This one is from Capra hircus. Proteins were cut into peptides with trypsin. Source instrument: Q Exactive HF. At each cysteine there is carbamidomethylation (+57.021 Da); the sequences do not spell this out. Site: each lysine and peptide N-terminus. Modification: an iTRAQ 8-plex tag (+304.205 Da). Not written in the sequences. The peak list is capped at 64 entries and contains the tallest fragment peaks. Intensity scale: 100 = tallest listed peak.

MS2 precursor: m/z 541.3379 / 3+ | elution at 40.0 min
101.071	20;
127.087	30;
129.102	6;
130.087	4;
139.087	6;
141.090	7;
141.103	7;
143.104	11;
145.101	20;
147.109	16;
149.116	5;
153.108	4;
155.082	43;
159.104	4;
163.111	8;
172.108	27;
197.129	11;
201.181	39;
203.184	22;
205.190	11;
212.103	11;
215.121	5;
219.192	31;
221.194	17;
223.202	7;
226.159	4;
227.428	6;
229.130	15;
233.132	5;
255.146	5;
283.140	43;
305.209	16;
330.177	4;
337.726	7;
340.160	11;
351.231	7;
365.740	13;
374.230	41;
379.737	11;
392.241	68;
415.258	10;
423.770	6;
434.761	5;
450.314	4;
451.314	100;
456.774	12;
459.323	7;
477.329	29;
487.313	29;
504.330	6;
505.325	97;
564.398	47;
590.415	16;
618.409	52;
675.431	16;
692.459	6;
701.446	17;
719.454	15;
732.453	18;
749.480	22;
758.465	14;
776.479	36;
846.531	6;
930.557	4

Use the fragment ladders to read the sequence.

Precursor m/z = 541.3379, charge = 3+, neutral mass = 1620.992 Da.

y ions in order from the C-terminus, measured from water plus a proton (19.018):
y1 451.314: +432.296 = K(+304.21)
y2 564.398: +113.084 = L/I
y3 692.459: +128.061 = Q
y4 749.480: +57.021 = G
y5 846.531: +97.051 = P
From the end of the y ladder to the whole peptide (MH+): 775.47 = a gap of unknown composition

We read the b series from the N-terminus, starting from a proton (1.007):
b1 392.241: +391.234 = S with the terminal +304.21
b2 505.325: +113.084 = L/I
b3 618.409: +113.084 = L/I
b4 719.454: +101.045 = T
b5 776.479: +57.025 = G
b7 930.557: +154.078 = a gap consistent with G + P
Delta (MH+ - H2O - last b): 673.43 = a gap of unknown composition

The matching sequence is SLLTGPGQLK, which has a calculated mass of 1621.002 Da. Telling L from I takes more than these masses.

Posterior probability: 99%
Labelled peaks: Q immonium 101.071, internal GP-CO 127.087, internal GP 155.082, internal GPG 212.103, y1(2+) 226.159, internal PGQ 283.140, whole tag 305.209, internal GPGQ 340.160, b1 392.241, y5-NH3(2+) 415.258, y5(2+) 423.770, y1 451.314, a2 477.329, b2-H2O 487.313, b2 505.325, y2 564.398, a3 590.415, b3 618.409, y3-NH3 675.431, y3 692.459, b4-H2O 701.446, b4 719.454, y4-NH3 732.453, y4 749.480, b5-H2O 758.465, b5 776.479, y5 846.531, b7 930.557